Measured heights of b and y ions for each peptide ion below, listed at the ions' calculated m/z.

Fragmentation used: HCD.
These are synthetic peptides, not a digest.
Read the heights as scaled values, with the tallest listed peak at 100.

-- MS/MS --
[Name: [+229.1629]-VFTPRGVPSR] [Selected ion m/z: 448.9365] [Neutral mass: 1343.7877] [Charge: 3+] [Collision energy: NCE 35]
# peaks
m/z:175.119, int:100, ion:y1;
m/z:180.106, int:16, ion:y3++;
m/z:229.640, int:1, ion:y4++;
m/z:262.151, int:6, ion:y2;
m/z:329.239, int:48, ion:b1;
m/z:336.201, int:1, ion:y6++;
m/z:359.204, int:72, ion:y3;
m/z:384.727, int:30, ion:y7++;
m/z:415.758, int:30, ion:b5++;
m/z:435.251, int:11, ion:y8++;
m/z:444.269, int:19, ion:b6++;
m/z:458.272, int:11, ion:y4;
m/z:476.307, int:60, ion:b2;
m/z:493.803, int:63, ion:b7++;
m/z:508.785, int:23, ion:y9++;
m/z:515.294, int:51, ion:y5;
m/z:542.329, int:3, ion:b8++;
m/z:577.355, int:45, ion:b3;
m/z:585.845, int:37, ion:b9++;
m/z:1016.564, int:1, ion:y9

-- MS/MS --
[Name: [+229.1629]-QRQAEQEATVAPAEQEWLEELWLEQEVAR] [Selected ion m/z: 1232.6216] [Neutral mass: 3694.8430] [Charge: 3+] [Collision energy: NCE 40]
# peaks
m/z:175.119, int:53, ion:y1;
m/z:246.156, int:12, ion:y2;
m/z:345.224, int:19, ion:y3;
m/z:421.738, int:10, ion:b5++;
m/z:474.267, int:12, ion:y4;
m/z:485.767, int:21, ion:b6++;
m/z:514.330, int:7, ion:b2;
m/z:550.288, int:92, ion:b7++;
m/z:585.807, int:75, ion:b8++;
m/z:602.326, int:32, ion:y5;
m/z:636.331, int:100, ion:b9++;
m/z:636.833, int:49, ion:y10++;
m/z:685.865, int:38, ion:b10++;
m/z:721.383, int:48, ion:b11++;
m/z:731.368, int:26, ion:y6;
m/z:805.428, int:8, ion:b13++;
m/z:842.468, int:27, ion:b5;
m/z:844.452, int:51, ion:y7;
m/z:869.950, int:7, ion:b14++;
m/z:970.527, int:23, ion:b6;
m/z:998.500, int:17, ion:b16++;
m/z:1030.532, int:52, ion:y8;
m/z:1099.569, int:30, ion:b7;
m/z:1143.616, int:37, ion:y9;
m/z:1170.606, int:17, ion:b8;
m/z:1271.654, int:20, ion:b9;
m/z:1272.658, int:41, ion:y10;
m/z:1370.723, int:21, ion:b10;
m/z:1401.701, int:33, ion:y11;
m/z:1441.760, int:26, ion:b11;
m/z:1514.785, int:18, ion:y12;
m/z:1700.864, int:7, ion:y13

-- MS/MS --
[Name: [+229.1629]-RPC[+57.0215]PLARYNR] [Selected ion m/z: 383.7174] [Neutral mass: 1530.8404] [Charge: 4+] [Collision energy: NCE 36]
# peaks
m/z:175.119, int:54, ion:y1;
m/z:193.639, int:10, ion:b1++;
m/z:242.166, int:3, ion:b2++;
m/z:289.162, int:14, ion:y2;
m/z:297.172, int:2, ion:y7+++;
m/z:304.667, int:1, ion:y4++;
m/z:322.181, int:30, ion:b3++;
m/z:340.185, int:11, ion:y5++;
m/z:360.881, int:9, ion:b7+++;
m/z:370.707, int:11, ion:b4++;
m/z:386.271, int:2, ion:b1;
m/z:396.727, int:16, ion:y6++;
m/z:427.249, int:24, ion:b5++;
m/z:445.254, int:100, ion:y7++;
m/z:452.225, int:28, ion:y3;
m/z:462.768, int:11, ion:b6++;
m/z:483.324, int:16, ion:b2;
m/z:525.269, int:16, ion:y8++;
m/z:573.795, int:18, ion:y9++;
m/z:679.363, int:3, ion:y5;
m/z:889.500, int:2, ion:y7

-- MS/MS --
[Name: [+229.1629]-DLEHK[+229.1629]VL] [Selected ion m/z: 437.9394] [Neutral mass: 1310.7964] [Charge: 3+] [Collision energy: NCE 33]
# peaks
m/z:132.102, int:2, ion:y1;
m/z:231.170, int:13, ion:y2;
m/z:345.197, int:15, ion:b1;
m/z:362.695, int:100, ion:b4++;
m/z:363.247, int:10, ion:y4++;
m/z:458.281, int:17, ion:b2;
m/z:484.311, int:1, ion:y6++;
m/z:541.324, int:34, ion:b5++;
m/z:587.324, int:97, ion:b3;
m/z:588.428, int:24, ion:y3;
m/z:590.858, int:2, ion:b6++;
m/z:724.383, int:2, ion:b4;
m/z:725.487, int:2, ion:y4

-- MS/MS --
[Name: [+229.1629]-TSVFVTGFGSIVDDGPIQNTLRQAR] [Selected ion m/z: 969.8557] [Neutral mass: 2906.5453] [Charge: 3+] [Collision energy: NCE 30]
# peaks
m/z:517.318, int:5, ion:b3;
m/z:627.357, int:100, ion:y11++;
m/z:664.387, int:5, ion:b4;
m/z:684.871, int:27, ion:y12++;
m/z:763.455, int:5, ion:b5;
m/z:1196.124, int:5, ion:y22++;
m/z:1539.826, int:9, ion:b13;
m/z:1654.853, int:18, ion:b14